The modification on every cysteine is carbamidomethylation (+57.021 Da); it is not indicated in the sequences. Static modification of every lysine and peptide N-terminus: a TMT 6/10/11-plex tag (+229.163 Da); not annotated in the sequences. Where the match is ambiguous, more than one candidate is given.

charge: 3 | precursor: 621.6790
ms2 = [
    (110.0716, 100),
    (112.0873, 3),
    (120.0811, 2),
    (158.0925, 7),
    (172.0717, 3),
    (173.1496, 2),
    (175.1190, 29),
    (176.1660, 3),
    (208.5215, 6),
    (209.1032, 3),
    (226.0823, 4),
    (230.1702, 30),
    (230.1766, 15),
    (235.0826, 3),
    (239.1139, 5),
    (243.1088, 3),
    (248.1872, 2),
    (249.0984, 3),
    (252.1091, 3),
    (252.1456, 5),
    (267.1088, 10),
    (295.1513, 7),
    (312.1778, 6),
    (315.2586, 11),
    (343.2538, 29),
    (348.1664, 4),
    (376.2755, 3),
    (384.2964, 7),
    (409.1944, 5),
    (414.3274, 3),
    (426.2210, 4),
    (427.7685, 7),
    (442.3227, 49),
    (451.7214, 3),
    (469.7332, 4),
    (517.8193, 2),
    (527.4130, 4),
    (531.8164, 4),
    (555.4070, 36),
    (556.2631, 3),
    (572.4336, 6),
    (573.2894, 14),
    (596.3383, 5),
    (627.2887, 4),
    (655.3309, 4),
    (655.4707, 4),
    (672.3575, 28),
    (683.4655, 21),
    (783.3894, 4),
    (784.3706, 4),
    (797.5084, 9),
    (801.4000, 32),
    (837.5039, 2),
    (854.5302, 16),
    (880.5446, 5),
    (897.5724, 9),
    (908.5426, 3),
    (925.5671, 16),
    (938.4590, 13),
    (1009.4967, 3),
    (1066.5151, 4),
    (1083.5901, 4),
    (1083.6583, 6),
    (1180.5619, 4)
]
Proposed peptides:
* IVLQNGAHEVFNHR, 0.99
Calculated monoisotopic mass: 1862.0114 Da
Precursor error: +2.0 ppm
Backbone bonds with an ion: 13 of 13
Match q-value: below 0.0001
Protein match: Quinone oxidoreductase (CRYZ, Q08257)
Location: 188-201
Precursor neutral mass: 1862.015 Da
Order taken from the database: none
Ion assignments: 110.0716 is immonium H, 442.3227 is b2, 555.4070 is b3, 801.4000 is y6, 230.1702 is tag ion, 175.1190 is y1, 343.2538 is b1, 672.3575 is y5, 683.4655 is b4, 925.5671 is b7, 854.5302 is b6, 573.2894 is y4, 938.4590 is y7, 315.2586 is a1, 267.1088 is int. HE, 797.5084 is b5, 897.5724 is a7, 158.0925 is y1-NH3, 295.1513 is y2-NH3, 312.1778 is y2, 409.1944 is y3-NH3, 239.1139 is int. HE-CO, 596.3383 is b9++, 783.3894 is y6-H2O, 1180.5619 is y10, 655.4707 is a4, 469.7332 is y7++, 531.8164 is b8++, 655.3309 is y5-NH3, 1066.5151 is y9, 426.2210 is y3, 527.4130 is a3, 784.3706 is y6-NH3, 414.3274 is a2, 209.1032 is int. AH, 252.1091 is int. NH, 249.0984 is int. HE-H2O, 172.0717 is int. NG, 908.5426 is b7-NH3, 1009.4967 is y8, 556.2631 is y4-NH3, 243.1088 is int. QN, 112.0873 is immonium R-NH3, 120.0811 is immonium F, 837.5039 is b6-NH3

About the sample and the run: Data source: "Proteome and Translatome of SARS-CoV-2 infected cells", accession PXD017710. The sample analysed here came from Homo sapiens. Sample details: run type: fraction series; material: cells; fraction: 6. The enzyme used for digestion was trypsin. Which instrument and fragmentation? Q Exactive HF and HCD.